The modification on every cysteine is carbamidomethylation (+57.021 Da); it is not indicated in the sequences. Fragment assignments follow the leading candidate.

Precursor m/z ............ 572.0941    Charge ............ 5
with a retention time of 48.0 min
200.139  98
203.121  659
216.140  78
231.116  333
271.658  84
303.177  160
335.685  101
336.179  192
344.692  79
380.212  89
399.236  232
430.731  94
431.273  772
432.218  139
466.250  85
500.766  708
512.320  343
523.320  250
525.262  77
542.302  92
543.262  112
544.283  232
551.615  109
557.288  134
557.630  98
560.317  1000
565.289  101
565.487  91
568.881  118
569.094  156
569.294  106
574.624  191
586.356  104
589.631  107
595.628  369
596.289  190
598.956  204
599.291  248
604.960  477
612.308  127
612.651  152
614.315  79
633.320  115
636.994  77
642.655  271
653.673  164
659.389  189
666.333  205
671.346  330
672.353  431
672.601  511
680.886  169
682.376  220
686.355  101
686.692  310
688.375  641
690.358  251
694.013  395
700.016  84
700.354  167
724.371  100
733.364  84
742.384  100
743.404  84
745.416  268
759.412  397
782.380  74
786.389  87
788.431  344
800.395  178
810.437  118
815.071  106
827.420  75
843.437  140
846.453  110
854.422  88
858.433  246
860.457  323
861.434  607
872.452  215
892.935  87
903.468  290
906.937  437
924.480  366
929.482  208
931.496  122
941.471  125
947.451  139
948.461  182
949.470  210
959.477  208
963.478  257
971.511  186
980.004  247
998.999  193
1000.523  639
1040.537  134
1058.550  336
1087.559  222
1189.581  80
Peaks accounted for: 431.27 (y4) | 216.14 (y4^2) | 560.32 (y5 +E) | 688.38 (y6 +Q) | 344.69 (y6^2) | 759.41 (y7 +A) | 380.21 (y7^2) | 860.46 (y8 +T) | 430.73 (y8^2) | 931.50 (y9 +A) | 466.25 (y9^2) | 636.99 (y18^3) | 733.36 (y20^3 +EC) | 782.38 (y21^3 +F) | 399.24 (b3 +RLE) | 512.32 (b4 +I) | 659.39 (b5 +F) | 788.43 (b6 +E) | 948.46 (b7 +C) | 543.26 (b8^2 +H) | 551.62 (b14^3) | 906.94 (b15^2 +C) | 604.96 (b15^3) | 963.48 (b16^2 +L) | 642.66 (b16^3) | 999.00 (b17^2 +A) | 666.33 (b17^3) | 700.02 (b18^3 +T) | 542.30 (y5-H2O) | 271.66 (y5-H2O^2) | 671.35 (y6-NH3) | 335.69 (y6-H2O^2) | 336.18 (y6-NH3^2) | 742.38 (y7-NH3) | 843.44 (y8-NH3) | 700.35 (b18^3 M+1) | 949.47 (b7 M+1)
Match: RLEIFECHGPRAVSCLATAQEGARK
Confidence: 99%
Bond coverage: 14 of 24; Source protein: Zinc finger protein 106 (ZNF106, Q9H2Y7); Residues the ladder does not order: R1-E3, G9-S14, G22-K25

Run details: Source organism: Homo sapiens. Sample details: strain: U2OS; treatment: hydroxyurea; time: 24 h; extract: His10-SUMO-2 conjugate purification (denaturing). Cleaved with trypsin. MS/MS fragmentation: HCD.